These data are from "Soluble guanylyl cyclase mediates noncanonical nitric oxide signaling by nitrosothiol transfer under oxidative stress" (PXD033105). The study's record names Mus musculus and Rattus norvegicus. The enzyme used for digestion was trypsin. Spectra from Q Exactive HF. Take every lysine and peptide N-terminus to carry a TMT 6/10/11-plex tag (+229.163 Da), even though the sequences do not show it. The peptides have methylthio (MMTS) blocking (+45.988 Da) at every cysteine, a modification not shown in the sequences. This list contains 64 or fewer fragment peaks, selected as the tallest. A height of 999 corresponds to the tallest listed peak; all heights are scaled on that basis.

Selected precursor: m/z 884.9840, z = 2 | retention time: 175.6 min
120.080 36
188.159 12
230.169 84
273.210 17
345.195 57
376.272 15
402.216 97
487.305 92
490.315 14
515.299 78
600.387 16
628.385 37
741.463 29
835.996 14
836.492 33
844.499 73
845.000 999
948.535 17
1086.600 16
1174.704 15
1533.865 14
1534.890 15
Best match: DGIILCEFINK (almost certain)
Modifications: only the fixed ones | Error: -7.6 ppm | Backbone bonds with an ion: 7 of 10 | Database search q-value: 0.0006 | Measured neutral mass: 1767.953 Da | Order not shown by the fragments: C6-I9
Annotated peaks: 402.216: b2; 487.305: a3; 230.169: whole tag; 515.299: b3; 345.195: b1; 628.385: b4; 120.080: imm. F; 741.463: b5; 600.387: a4; 376.272: y1; 490.315: y2